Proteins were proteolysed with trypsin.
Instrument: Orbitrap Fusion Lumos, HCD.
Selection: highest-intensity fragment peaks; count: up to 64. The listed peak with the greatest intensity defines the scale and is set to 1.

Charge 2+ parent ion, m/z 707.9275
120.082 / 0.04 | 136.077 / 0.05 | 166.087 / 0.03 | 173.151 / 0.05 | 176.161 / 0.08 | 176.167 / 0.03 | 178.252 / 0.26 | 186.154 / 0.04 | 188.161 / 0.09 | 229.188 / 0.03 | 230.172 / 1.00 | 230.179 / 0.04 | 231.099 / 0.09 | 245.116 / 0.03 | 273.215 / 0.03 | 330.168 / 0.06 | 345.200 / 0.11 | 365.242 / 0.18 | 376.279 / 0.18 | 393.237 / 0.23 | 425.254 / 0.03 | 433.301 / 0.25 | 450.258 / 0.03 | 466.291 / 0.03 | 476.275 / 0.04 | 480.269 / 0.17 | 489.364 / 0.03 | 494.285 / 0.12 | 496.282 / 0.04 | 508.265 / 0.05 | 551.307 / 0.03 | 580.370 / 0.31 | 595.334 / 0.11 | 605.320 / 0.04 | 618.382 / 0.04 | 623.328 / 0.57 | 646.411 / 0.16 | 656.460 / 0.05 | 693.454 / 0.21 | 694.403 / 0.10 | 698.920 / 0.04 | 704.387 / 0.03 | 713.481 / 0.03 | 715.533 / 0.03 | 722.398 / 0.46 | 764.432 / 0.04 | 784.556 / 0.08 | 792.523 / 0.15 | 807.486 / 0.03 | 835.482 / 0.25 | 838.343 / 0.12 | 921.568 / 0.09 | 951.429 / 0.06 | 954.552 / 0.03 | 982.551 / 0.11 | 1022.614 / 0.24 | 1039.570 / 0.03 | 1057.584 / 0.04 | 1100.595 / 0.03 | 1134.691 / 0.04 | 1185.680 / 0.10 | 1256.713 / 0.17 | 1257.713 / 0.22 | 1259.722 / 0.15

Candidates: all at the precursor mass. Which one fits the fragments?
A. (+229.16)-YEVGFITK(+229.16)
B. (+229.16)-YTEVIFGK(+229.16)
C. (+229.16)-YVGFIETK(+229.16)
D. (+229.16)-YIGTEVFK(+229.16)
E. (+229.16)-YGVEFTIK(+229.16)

(+229.16)-YTEVIFGK(+229.16), labeled B. Count the b and y ions that match: 4 for A, 14 for B, 4 for C, 4 for D and 6 for E.

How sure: 99%
What each peak is: 120.082 (immonium F), 136.077 (immonium Y), 230.172 (whole tag), 231.099 (internal-TE), 330.168 (internal-TEV), 365.242 (a1+), 376.279 (y1+), 393.237 (b1+), 433.301 (y2+), 466.291 (a2+), 476.275 (b2-H2O+), 494.285 (b2+), 580.370 (y3+), 595.334 (a3+), 605.320 (b3-H2O+), 623.328 (b3+), 693.454 (y4+), 694.403 (a4+), 698.920 (parent-H2O++), 704.387 (b4-H2O+), 722.398 (b4+), 792.523 (y5+), 807.486 (a5+), 835.482 (b5+), 921.568 (y6+), 954.552 (a6+), 982.551 (b6+), 1022.614 (y7+), 1039.570 (b7+)